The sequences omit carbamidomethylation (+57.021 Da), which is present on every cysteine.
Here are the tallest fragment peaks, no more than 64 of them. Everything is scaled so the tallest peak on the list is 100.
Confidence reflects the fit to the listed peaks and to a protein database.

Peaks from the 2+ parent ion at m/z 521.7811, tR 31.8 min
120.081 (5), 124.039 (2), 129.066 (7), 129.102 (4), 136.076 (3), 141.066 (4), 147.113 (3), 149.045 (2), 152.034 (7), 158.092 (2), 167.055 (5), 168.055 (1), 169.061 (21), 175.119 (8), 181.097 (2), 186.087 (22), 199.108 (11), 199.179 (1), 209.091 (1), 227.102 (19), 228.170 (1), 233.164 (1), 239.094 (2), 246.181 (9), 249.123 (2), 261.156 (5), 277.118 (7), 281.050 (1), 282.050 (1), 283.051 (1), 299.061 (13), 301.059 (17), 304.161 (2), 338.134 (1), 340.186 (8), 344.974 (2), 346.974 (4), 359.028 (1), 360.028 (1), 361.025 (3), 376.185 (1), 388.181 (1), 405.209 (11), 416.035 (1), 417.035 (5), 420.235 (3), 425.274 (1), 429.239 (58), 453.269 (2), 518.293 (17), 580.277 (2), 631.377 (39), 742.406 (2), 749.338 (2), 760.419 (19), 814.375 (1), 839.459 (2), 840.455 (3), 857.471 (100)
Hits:
#1 GQPELLTER, high, 99%
Modifications: none | Calculated monoisotopic mass: 1041.5455 Da | Mass error: +2.1 ppm | Bonds covered: 7 of 8 | From protein: DNA polymerase subunit gamma-2 (POLG2, Q9UHN1) | Measured neutral mass: 1041.548 Da
Labelled peaks:
120.081 5 ?
124.039 2 ?
129.066 7 ?
129.102 4 ?
136.076 3 ?
141.066 4 ?
147.113 3 ?
149.045 2 ?
152.034 7 ?
158.092 2 a2
167.055 5 ?
168.055 1 ?
169.061 21 b2-NH3
175.119 8 y1
181.097 2 ?
186.087 22 b2
199.108 11 PE-CO internal
199.179 1 ?
209.091 1 PE-H2O internal
227.102 19 PE internal
228.170 1 ?
233.164 1 ?
239.094 2 ?
246.181 9 ?
249.123 2 ?
261.156 5 ?
277.118 7 ?
281.050 1 ?
282.050 1 ?
283.051 1 ?
299.061 13 ?
301.059 17 ?
304.161 2 y2
338.134 1 ?
340.186 8 PEL internal
344.974 2 ?
346.974 4 ?
359.028 1 ?
360.028 1 ?
361.025 3 ?
376.185 1 ?
388.181 1 y3-NH3
405.209 11 y3
416.035 1 ?
417.035 5 ?
420.235 3 y7-H2O²⁺
425.274 1 ?
429.239 58 y7²⁺
453.269 2 PELL internal
518.293 17 y4
580.277 2 ?
631.377 39 y5
742.406 2 y6-H2O
749.338 2 ?
760.419 19 y6
814.375 1 ?
839.459 2 y7-H2O
840.455 3 ?
857.471 100 y7

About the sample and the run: The sample originates from Homo sapiens. MS2 fragmentation method: HCD.